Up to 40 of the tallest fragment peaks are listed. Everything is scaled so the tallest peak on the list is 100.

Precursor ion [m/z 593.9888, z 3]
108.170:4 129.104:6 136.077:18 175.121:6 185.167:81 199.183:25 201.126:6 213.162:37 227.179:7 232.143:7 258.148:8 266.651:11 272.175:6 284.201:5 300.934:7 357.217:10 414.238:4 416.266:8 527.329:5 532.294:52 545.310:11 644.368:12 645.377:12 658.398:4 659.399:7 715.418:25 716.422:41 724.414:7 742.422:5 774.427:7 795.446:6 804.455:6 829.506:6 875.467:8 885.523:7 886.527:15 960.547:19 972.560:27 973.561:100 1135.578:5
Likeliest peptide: DKGLLQSYTELPYPR - 0.99
Formula: C81H126N20O25 | Theoretical neutral mass: 1778.9203 Da | Error: +13.6 ppm | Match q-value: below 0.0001 | From protein: Asparagine--tRNA ligase (asnS, A0AB35G0Q0) | Position in protein: 268-282 | Taxon: Leuconostoc gelidum | Neutral mass: 1778.945 Da
Assignments:
y1: 175.121
y2: 272.175
y4: 532.294
y4 2+: 266.651
y5: 645.377
y6: 774.427
y7: 875.467
b4: 414.238
b5: 527.329
b7: 742.422
b10: 1135.578
b7-H2O: 724.414
int(GLL): 284.201
imm(Y): 136.077
Looks chimeric with: VISGLGLEAIGR/2 at m/z 592.86, with b2 213.162, y2 232.143, b4 357.217, y4 416.266, y5 545.310, y6 658.398, y7 715.418, y9 885.523, y10 972.560

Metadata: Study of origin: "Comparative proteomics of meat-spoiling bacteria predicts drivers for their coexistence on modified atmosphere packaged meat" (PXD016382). Experimental condition: material: bacterial cells; medium: meat simulation medium; time: exponential growth phase. Cleavage enzyme: trypsin. The measurements used Q Exactive HF-X as the mass spectrometer and HCD for fragmentation.